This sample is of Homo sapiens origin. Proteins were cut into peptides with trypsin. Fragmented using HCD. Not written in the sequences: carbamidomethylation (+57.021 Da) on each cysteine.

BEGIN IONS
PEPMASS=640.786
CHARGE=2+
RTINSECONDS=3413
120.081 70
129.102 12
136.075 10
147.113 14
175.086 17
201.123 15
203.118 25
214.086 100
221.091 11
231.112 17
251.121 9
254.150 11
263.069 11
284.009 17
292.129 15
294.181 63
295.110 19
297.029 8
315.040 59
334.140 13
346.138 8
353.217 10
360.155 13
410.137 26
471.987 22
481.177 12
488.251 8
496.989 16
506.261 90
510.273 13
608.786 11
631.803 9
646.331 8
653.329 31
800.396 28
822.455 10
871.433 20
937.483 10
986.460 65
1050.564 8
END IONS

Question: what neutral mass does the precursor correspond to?
Evaluating 2 × (m/z − 1.00728) gives 1279.557 Da.

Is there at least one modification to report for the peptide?
Yes. On the peptide: oxidation on M2.

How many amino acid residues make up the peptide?
The peptide has 10 residues.

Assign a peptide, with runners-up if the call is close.
FM[Oxidation]DAFFPDFK (confidence 99%)

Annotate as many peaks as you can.
ion	m/z
immonium F	120.081
y1-H2O	129.102
y1	147.113
b2-CH4SO	231.112
int(M[Oxidation]D)	263.069
y2	294.181
b2	295.110
int(DAF)	334.140
b3-CH4SO	346.138
int(FPD)	360.155
b3	410.137
b4	481.177
y4-H2O	488.251
y4	506.261
p-CH4SO++	608.786
y5	653.329
y6	800.396
y7	871.433
y8	986.460

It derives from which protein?
Thioredoxin domain-containing protein 3 (NME8, Q8N427), residues 299 to 308.

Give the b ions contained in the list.
b2, b3 and b4.